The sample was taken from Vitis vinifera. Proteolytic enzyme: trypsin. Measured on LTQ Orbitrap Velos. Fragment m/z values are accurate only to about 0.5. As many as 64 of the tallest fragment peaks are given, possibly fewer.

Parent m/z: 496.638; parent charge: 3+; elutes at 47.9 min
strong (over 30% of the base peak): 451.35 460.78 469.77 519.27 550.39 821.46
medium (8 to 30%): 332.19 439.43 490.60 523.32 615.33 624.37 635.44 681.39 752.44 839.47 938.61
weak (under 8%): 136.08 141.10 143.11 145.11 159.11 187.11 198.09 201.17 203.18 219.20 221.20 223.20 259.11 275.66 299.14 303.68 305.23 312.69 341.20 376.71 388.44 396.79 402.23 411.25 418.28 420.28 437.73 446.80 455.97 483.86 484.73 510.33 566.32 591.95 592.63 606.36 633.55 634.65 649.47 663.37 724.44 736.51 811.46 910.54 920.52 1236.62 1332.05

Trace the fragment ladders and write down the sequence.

With a charge of 3+, the precursor at m/z 496.638 amounts to 1486.892 Da as a neutral molecule.

The y ions, taken from the C-terminus, build up from water plus a proton (19.018):
y1 451.35: +432.33 = K(+304.21)
y2 550.39: +99.04 = V
y3 649.47: +99.08 = V
y4 736.51: +87.04 = S
Mass difference, last y ion to MH+: 751.39 = unidentified residues

b ladder (N-terminus first), start = proton (1.007):
b2 523.32: +522.31 = a gap that could be A + F, or A + M(+15.99), or M + S, after taking off the terminal +304.21
b3 624.37: +101.05 = T
b4 681.39: +57.02 = G
b5 752.44: +71.05 = A
b6 839.47: +87.03 = S
b7 938.61: +99.14 = V
From the final b ion to the full peptide (MH+, water subtracted): 531.28 = a gap that could be K(+304.21) + V

Reading, N- to C-terminus: [522.31 Da]TGASVVK[iTRAQ8plex] (unresolved stretches are given as masses).

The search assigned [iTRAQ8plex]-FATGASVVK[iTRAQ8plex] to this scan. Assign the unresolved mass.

522.31 Da is [iTRAQ8plex]-FA, whose residues add up to 522.311.
The whole peptide comes to 1486.897 Da, against 1486.892 measured.

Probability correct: 99%
Peak annotations: 550.39 y2 | 460.78 b7-H2O^2+ | 451.35 y1 | 519.27 b8^2+ or y8^2+ | 469.77 b7^2+ | 821.46 b6-H2O | 839.47 b6 | 490.60 precursor-H2O^3+ | 681.39 b4 | 752.44 b5 | 523.32 b2 | 938.61 b7 | 332.19 b4-H2O^2+ | 624.37 b3 | 649.47 y3 | 736.51 y4 | 275.66 y2^2+ | 411.25 b6-H2O^2+ | 420.28 b6^2+ | 376.71 b5^2+ | 920.52 b7-H2O | 341.20 b4^2+ | 606.36 b3-H2O | 663.37 b4-H2O